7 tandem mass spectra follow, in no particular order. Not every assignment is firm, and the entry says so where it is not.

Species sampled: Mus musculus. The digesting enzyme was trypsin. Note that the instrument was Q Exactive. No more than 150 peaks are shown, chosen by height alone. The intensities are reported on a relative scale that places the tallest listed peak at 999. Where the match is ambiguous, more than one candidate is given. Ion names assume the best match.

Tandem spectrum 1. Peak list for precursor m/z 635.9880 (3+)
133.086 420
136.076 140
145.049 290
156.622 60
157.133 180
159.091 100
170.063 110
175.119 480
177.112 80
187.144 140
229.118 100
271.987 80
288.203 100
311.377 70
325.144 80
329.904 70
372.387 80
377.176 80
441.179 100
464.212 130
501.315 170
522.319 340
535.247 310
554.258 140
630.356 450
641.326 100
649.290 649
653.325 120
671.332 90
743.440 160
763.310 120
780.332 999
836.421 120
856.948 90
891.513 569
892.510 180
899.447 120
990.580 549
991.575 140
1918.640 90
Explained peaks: -
Possible identities: no reliable match

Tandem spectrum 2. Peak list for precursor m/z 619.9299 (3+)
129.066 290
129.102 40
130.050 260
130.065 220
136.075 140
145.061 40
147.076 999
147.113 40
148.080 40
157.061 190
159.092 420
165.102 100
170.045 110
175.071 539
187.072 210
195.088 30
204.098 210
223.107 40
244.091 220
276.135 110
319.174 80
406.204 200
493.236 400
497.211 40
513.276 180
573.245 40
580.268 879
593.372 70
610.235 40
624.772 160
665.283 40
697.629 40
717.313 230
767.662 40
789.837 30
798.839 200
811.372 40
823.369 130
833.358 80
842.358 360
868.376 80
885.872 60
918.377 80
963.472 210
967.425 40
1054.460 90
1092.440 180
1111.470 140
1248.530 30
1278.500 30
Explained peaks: -
Possible identities: none found

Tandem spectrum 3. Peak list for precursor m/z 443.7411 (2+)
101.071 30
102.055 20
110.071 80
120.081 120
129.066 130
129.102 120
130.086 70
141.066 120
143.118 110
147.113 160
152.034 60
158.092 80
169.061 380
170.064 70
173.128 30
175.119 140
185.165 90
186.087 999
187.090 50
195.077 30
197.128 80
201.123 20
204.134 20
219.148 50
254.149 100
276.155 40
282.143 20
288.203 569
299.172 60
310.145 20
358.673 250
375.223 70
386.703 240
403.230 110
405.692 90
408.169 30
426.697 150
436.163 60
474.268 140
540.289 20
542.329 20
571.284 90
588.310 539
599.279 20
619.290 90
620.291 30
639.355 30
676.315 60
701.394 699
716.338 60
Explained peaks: -
Possible identities: no confident match

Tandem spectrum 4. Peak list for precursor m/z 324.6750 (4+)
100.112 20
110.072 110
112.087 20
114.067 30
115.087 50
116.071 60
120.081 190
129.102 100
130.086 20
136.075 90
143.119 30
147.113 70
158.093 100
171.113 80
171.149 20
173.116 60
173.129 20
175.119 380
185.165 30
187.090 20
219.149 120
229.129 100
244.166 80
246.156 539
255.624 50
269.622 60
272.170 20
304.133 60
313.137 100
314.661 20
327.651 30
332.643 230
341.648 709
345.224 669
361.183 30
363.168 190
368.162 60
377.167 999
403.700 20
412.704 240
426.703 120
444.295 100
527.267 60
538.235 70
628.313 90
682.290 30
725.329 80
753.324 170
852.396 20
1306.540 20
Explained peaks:
175.12 y1
246.16 y2
345.22 y3
173.12 y3++
444.30 y4
538.24 b4
269.62 b4++
313.14 b5++
682.29 b6
341.65 b6++
753.32 b7
377.17 b7++
852.40 b8
426.70 b8++
158.09 y1-NH3
229.13 y2-NH3
304.13 b5-H2O++
332.64 b6-H2O++
368.16 b7-H2O++
725.33 a7
143.12 internal AV-CO
171.11 internal AV
110.07 imm H
112.09 imm R-NH3
Possible identities: {"RDEHSGAVVVAR": 0.99}
Elemental formula: C53H90N20O18
Bonds covered: 8 of 11
Protein: MAGUK p55 subfamily member 3 (Mpp3, O88910)

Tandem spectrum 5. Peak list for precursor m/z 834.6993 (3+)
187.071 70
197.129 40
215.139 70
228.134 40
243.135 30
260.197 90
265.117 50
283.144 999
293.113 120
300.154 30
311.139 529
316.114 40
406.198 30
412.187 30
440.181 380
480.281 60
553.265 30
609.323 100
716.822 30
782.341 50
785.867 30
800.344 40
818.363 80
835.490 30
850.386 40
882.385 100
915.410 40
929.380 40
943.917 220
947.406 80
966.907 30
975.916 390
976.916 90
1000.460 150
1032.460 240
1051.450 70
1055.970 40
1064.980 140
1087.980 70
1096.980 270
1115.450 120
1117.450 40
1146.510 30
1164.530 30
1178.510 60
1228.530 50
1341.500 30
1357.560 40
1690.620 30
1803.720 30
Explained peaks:
260.20 y2
480.28 y4
609.32 y5
716.82 y11++
782.34 y12++
882.39 y14++
311.14 b2
440.18 b3
553.27 b4
850.39 y14-CH4SO++
966.91 y16-NH3++
283.14 a2
412.19 a3
187.07 internal GE
215.14 internal EL-CO
243.14 internal EL
265.12 internal YE-CO
293.11 internal YE
300.15 internal ELG
316.11 internal GEE
406.20 internal YEL
Possible identities: {"FYELGEEAMEM[+15.9949]FREDEGYIK": 0.90, "FYELGEEAM[+15.9949]EMFREDEGYIK": 0.05}
Elemental formula: C111H160N24O38S2
Bonds covered: 9 of 19
Protein: Potassium voltage-gated channel subfamily A member 2 (Kcna2, P63141)

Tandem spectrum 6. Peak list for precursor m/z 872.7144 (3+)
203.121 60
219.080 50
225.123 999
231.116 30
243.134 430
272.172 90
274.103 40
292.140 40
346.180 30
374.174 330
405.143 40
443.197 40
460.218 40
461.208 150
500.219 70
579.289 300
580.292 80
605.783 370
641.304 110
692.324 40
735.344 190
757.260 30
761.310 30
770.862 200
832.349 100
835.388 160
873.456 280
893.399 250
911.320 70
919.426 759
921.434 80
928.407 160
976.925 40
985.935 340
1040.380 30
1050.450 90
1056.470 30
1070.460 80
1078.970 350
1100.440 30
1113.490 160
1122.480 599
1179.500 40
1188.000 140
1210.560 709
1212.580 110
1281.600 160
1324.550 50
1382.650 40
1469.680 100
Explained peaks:
272.17 y2
579.29 y5
919.43 y8
460.22 y8++
1210.56 y11
605.78 y11++
1281.60 y12
641.30 y12++
1382.65 y13
1469.68 y14
735.34 y14++
770.86 y15++
835.39 y16++
928.41 y18++
243.13 b2
374.17 b3
461.21 b4
761.31 b7
832.35 b8
976.93 y19-NH3++
225.12 b2-H2O
443.20 b4-H2O
500.22 b5-H2O
346.18 a3
203.12 internal VM-CO
219.08 internal MS
231.12 internal VM
274.10 internal SGE
292.14 internal PGH
405.14 internal MSGE
580.29 y5 iso1
Possible identities: {"[+42.0106]-TVMSGENADEASTAPGHPQDGSYPR": 0.99}
Elemental formula: C107H162N32O43S
Bonds covered: 14 of 24
Protein: Potassium voltage-gated channel subfamily A member 1 (Kcna1, P16388)

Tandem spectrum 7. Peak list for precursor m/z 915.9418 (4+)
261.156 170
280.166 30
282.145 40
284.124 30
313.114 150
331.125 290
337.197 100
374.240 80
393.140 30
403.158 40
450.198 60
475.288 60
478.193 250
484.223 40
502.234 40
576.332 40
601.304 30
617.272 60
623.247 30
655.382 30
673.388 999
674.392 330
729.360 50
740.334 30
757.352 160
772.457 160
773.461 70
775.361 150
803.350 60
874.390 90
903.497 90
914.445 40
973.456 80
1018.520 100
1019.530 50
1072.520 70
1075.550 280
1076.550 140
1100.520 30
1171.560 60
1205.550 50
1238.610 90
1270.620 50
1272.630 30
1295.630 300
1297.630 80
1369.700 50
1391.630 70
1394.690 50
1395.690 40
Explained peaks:
261.16 y3
374.24 y4
475.29 y5
576.33 y6
673.39 y7
337.20 y7++
772.46 y8
903.50 y9
1018.52 y10
1075.55 y11
1238.61 y12
1295.63 y13
1394.69 y14
331.13 b3
478.19 b4
775.36 b7
1205.55 b11
1391.63 b12
655.38 y7-H2O
313.11 b3-H2O
757.35 b7-H2O
450.20 a4
284.12 internal PDA
393.14 internal GYGD
617.27 internal PDAFW
803.35 internal PDAFWW
674.39 y7 iso1
773.46 y8 iso1
1019.53 y10 iso1
1076.55 y11 iso1
1395.69 y14 iso1
Possible identities: {"DSQFPSIPDAFWWAVVSMTTVGYGDMVPTTIGGK": 0.99}
Elemental formula: C168H246N38O50S2
Bonds covered: 17 of 33
Protein: Potassium voltage-gated channel subfamily A member 2 (Kcna2, P63141)